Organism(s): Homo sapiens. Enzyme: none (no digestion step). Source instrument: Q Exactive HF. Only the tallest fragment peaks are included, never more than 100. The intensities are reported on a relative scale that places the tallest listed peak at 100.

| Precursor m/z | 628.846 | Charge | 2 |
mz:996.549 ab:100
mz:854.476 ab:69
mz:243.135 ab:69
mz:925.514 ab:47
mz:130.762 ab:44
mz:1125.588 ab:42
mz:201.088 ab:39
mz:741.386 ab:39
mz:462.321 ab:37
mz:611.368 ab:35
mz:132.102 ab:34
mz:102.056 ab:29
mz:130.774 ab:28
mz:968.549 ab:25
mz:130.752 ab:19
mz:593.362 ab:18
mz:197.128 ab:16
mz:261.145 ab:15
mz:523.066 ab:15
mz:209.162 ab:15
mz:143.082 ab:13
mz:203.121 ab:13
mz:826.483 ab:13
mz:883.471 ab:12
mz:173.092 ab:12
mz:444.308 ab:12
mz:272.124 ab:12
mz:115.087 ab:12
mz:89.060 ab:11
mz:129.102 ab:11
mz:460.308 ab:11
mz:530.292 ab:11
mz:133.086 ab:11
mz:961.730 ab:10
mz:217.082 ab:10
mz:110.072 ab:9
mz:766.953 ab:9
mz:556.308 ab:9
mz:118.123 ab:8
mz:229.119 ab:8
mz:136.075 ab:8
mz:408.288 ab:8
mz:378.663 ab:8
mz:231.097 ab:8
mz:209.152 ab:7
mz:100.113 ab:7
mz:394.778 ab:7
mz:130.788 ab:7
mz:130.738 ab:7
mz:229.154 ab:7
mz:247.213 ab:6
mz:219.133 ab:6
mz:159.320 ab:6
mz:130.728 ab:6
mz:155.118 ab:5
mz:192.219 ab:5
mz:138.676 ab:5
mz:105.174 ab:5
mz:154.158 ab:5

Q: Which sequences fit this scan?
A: VENRELIAAEL, 99%

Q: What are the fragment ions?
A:
mz,ion
102.056,Imm-E
115.087,internal AA-CO
132.102,y1
143.082,internal AA
173.092,internal AE-CO
201.088,internal AE
229.119,b2
243.135,y2-H2O
261.145,y2
272.124,internal AAE
741.386,b6
826.483,a7
854.476,b7
925.514,b8
968.549,a9
996.549,b9
1125.588,b10

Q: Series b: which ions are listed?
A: b2, b6, b7, b8, b9 and b10.

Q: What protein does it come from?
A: tRNA (32-2'-O)-methyltransferase regulator THADA (THADA, Q6YHU6), residues 1669 to 1679.

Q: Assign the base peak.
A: The peak at m/z 996.549 is b9: the first 9 residues (VENRELIAA), charge 1+.